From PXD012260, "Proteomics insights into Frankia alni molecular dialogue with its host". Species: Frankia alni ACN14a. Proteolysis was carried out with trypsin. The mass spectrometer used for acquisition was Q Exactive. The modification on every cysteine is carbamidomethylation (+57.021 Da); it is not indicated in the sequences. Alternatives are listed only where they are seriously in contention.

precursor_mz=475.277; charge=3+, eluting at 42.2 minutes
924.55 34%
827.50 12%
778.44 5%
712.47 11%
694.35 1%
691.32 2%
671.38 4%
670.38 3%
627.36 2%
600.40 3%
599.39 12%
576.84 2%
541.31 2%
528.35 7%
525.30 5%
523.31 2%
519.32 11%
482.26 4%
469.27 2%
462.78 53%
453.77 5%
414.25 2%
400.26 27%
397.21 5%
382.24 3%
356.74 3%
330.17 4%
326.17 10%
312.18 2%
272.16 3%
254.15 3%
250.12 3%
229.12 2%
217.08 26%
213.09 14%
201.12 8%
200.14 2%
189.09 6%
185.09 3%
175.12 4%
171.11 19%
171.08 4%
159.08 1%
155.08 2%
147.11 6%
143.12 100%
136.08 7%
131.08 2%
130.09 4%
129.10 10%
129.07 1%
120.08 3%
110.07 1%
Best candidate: GITDLPDLAKPGVK (almost certain)
Mods: none | Chemical formula: C64H110N16O20 | Calculated mass: 1422.8082 Da | Backbone bonds with an ion: 10 of 13 | Measured neutral mass: 1422.809 Da | Order not fixed by the main ion series: G1-I2, P11-V13
Fragment assignments: [(143.12, "a2"), (462.78, "y9++"), (924.55, "y9"), (400.26, "y4"), (217.08, "internal TD"), (171.11, "b2"), (213.09, "internal PD"), (599.39, "y6"), (827.50, "y8"), (519.32, "y10++"), (712.47, "y7"), (129.10, "y1-H2O"), (326.17, "internal DLP"), (201.12, "internal DL-CO"), (528.35, "y5"), (147.11, "y1"), (189.09, "internal TD-CO"), (397.21, "internal PDLA"), (453.77, "y9-H2O++"), (525.30, "internal PDLAK"), (330.17, "internal ITD"), (130.09, "y1-NH3"), (482.26, "b5-H2O"), (356.74, "y7++"), (382.24, "y4-H2O"), (185.09, "internal PD-CO"), (254.15, "b3-H2O"), (272.16, "b3"), (414.25, "y8++"), (576.84, "y11++"), (155.08, "internal PG"), (627.36, "y12++"), (469.27, "precursor-H2O+++"), (200.14, "internal AK"), (229.12, "internal DL"), (694.35, "b7-H2O")]